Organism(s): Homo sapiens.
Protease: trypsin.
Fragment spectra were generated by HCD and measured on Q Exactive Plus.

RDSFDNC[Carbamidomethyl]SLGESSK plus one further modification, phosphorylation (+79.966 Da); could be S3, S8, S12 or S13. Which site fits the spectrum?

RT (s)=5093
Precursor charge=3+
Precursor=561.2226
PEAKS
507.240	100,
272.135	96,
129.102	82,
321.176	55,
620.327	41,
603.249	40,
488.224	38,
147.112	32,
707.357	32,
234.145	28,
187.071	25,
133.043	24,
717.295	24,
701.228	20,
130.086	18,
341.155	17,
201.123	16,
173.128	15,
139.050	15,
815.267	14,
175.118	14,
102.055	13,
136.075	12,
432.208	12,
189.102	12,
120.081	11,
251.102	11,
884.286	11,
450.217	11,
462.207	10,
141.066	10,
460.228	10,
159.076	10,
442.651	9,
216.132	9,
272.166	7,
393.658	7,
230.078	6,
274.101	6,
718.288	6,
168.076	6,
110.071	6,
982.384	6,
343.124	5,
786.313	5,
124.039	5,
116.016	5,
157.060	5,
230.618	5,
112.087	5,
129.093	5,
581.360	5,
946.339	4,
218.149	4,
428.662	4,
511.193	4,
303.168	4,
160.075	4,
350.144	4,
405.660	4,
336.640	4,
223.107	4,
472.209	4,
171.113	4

The modification is assigned to S3: RDS[Phospho]FDNC[Carbamidomethyl]SLGESSK. The assignment to S3 agrees with b5 at 701.228, y7 at 707.357 and b6 at 815.267, while the assignment to S8 does not. y3 at 321.176, y5 at 507.240 and y6 at 620.327 will fit S3 but will not fit S12. S3 fits y3 at 321.176, y5 at 507.240 and y6 at 620.327; the alternative, S13, fails to.

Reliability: 0.99
Ion assignments:
| m/z | ion |
|---|---|
| 147.112 | y1 |
| 234.145 | y2 |
| 321.176 | y3 |
| 450.217 | y4 |
| 507.240 | y5 |
| 620.327 | y6 |
| 707.357 | y7 |
| 272.135 | b2 |
| 701.228 | b5 |
| 815.267 | b6 |
| 129.102 | y1-H2O |
| 130.086 | y1-NH3 |
| 216.132 | y2-H2O |
| 303.168 | y3-H2O |
| 432.208 | y4-H2O |
| 341.155 | b3-H3PO4 |
| 488.224 | b4-H3PO4 |
| 603.249 | b5-H3PO4 |
| 717.295 | b6-H3PO4 |
| 159.076 | int(GE-CO) |
| 171.113 | int(LG) |
| 173.128 | int(SL-CO) |
| 187.071 | int(GE) |
| 201.123 | int(SL) |
| 230.078 | int(DN) |
| 274.101 | int(GES) |
| 102.055 | E immonium |
| 112.087 | R-NH3 immonium |
| 120.081 | F immonium |
| 133.043 | C(cam) immonium |